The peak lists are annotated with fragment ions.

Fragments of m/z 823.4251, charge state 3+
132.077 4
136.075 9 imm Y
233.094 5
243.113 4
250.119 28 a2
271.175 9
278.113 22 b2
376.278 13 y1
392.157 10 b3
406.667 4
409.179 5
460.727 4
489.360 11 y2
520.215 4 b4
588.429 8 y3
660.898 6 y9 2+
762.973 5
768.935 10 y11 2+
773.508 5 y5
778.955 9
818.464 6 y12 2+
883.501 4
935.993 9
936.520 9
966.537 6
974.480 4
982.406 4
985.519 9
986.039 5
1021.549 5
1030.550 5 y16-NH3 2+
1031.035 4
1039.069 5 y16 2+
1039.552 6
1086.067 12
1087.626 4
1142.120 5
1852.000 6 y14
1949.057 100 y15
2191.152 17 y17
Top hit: NYNQPSEVTDRYDLGQVIK(+229.16)
Confidence: 99%
Not ruled out: none in contention
Modified residues: a TMT 6/10/11-plex tag on K19 | Error: -0.5 ppm | Intensity explained: 67% | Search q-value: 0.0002 | From protein: CaM kinase-like vesicle-associated protein (Camkv, Q3UHL1) | Organism: Mus musculus | Order not fixed by the main ion series: N1-Y2, S6-E7, T9-D10, R11-L14, G15-Q16

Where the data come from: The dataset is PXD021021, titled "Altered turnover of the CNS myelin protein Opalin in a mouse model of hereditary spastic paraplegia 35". Taxonomy: Mus musculus. The sample: material: brain myelin; mixed conditions: wild type and FA2H knockout at 6, 13 and 17 months. Digestion protease: trypsin. Instrument = LTQ Orbitrap Velos. The peak lists were processed by MaxQuant, which moves fragments of known charge to their 1+ m/z.